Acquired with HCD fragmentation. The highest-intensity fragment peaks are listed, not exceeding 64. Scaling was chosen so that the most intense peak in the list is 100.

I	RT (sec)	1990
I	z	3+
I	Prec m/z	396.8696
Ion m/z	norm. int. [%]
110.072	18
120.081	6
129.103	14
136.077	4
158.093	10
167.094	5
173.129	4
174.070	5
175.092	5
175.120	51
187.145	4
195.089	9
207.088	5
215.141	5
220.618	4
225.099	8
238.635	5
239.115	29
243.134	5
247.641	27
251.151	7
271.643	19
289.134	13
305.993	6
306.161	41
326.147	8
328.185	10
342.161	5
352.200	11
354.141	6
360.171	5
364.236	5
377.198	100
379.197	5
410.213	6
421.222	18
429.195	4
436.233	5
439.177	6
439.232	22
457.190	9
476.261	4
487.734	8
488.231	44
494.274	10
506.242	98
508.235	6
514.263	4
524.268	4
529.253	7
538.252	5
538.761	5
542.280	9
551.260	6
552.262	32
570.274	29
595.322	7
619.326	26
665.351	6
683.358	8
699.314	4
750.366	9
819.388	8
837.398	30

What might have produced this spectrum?
ITHSMLEAMR
Confidence: very strong

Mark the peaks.
- imm. H, 110.072
- y1-NH3+, 158.093
- y1+, 175.120
- a2+, 187.145
- internal-HS-H2O, 207.088
- b2+, 215.141
- internal-HS, 225.099
- internal-TH, 239.115
- internal-LE, 243.134
- y2-NH3+, 289.134
- y2+, 306.161
- internal-THS, 326.147
- b3+, 352.200
- y3-NH3+, 360.171
- y3+, 377.198
- b4-H2O+, 421.222
- b4+, 439.232
- internal-THSM, 457.190
- y8++, 487.734
- y4-H2O+, 488.231
- y4+, 506.242
- y9-H2O++, 529.253
- a5+, 542.280
- b5-H2O+, 552.262
- b5+, 570.274
- y5+, 619.326
- b6-H2O+, 665.351
- b6+, 683.358
- y6+, 750.366
- y7-H2O+, 819.388
- y7+, 837.398

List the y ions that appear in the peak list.
y1, y2, y3, y4, y5, y6, y7 and y8.